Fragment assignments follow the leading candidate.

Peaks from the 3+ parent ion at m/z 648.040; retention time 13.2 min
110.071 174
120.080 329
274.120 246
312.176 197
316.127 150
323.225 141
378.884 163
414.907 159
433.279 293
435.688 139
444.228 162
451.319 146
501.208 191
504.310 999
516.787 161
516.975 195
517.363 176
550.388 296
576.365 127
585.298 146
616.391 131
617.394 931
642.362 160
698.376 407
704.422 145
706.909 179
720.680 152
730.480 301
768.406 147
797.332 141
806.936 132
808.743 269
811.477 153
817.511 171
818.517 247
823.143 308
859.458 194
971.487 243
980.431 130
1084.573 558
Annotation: 110.071 -> H immonium | 274.120 -> internal-LC(+57.02) | 312.176 -> y2 | 433.279 -> b1 | 504.310 -> b2 | 585.298 -> y4 | 617.394 -> b3 | 642.362 -> prec-NH3 3+ | 698.376 -> y5 | 730.480 -> b4 | 971.487 -> y7 | 1084.573 -> y8
Sequences that fit:
#1 (+304.21)-QALLQLC(+57.02)LLLC(+57.02)HR: 99%
Mods: a TMTpro tag on the N-terminus, carbamidomethylation on C7 and carbamidomethylation on C11
Calculated mass: 1941.0977 Da
Intensity explained: 48%
Cleavages seen: 9 of 12
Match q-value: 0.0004
From protein: Tubulin-specific chaperone D (TBCD, Q9BTW9)
Protein positions: 1108-1120
Species: Homo sapiens
Order taken from the database: C7-L8, L10-C11, H12-R13

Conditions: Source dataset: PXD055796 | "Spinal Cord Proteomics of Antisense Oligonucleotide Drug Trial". The sample originates from Homo sapiens. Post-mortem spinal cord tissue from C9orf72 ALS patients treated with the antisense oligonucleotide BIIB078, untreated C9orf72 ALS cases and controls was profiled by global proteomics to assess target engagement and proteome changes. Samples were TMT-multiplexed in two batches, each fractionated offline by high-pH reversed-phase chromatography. Sample conditions: run type: fraction series; material: spinal cord tissue; extract: high-pH reversed-phase peptide fraction; fraction: 54. Cleaved with trypsin. How were the spectra acquired? On Orbitrap Astral, using HCD.